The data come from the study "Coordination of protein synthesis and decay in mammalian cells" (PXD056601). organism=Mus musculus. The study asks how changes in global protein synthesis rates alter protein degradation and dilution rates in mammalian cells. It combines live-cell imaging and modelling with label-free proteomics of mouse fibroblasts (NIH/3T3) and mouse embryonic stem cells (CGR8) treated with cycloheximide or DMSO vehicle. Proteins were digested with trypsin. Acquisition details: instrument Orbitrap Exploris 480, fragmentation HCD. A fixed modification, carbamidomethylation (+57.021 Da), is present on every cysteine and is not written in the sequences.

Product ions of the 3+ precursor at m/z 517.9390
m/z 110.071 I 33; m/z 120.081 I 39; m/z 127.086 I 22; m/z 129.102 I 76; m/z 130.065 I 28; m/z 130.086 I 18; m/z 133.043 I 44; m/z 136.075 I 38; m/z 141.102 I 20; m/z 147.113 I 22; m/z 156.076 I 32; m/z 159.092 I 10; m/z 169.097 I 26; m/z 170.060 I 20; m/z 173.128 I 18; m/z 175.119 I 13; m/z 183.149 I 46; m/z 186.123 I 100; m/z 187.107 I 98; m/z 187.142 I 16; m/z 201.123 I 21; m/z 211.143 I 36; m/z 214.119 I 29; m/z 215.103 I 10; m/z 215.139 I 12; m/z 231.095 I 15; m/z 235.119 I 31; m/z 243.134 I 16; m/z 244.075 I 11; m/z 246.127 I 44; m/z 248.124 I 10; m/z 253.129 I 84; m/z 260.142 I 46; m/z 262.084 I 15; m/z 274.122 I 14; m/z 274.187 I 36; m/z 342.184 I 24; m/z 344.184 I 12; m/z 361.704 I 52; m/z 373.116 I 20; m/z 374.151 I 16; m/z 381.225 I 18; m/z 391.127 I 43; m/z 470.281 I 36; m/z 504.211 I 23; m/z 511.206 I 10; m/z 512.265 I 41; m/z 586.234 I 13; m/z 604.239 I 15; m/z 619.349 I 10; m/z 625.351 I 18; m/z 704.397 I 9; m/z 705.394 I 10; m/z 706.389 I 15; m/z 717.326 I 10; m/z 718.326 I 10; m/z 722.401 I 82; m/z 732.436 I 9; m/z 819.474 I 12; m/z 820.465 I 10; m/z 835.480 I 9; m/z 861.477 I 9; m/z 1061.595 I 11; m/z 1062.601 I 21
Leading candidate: NVCTELLPIMKPH [almost certain, 99%]
Modifications: only the fixed ones
Molecular formula: C68H114N18O19S2
Calculated mass: 1550.7949 Da
Taxon: Mus musculus
Measured neutral mass: 1550.795 Da
Specificity: one end was not made by the enzyme
Fragment ions: 110.071: imm H | 133.043: imm C(cam) | 156.076: y1 | 186.123: a2 | 214.119: b2 | 235.119: y2-H2O | 248.124: y4-NH3^2 | 253.129: y2 | 342.184: PIM internal | 344.184: TEL internal | 361.704: y6^2 | 373.116: CTE-H2O internal | 374.151: b3 | 381.225: y3 | 391.127: CTE internal | 470.281: PIMK internal | 504.211: CTEL internal | 512.265: y4 | 586.234: b5-H2O | 604.239: b5 | 625.351: y5 | 717.326: b6 | 722.401: y6 | 835.480: y7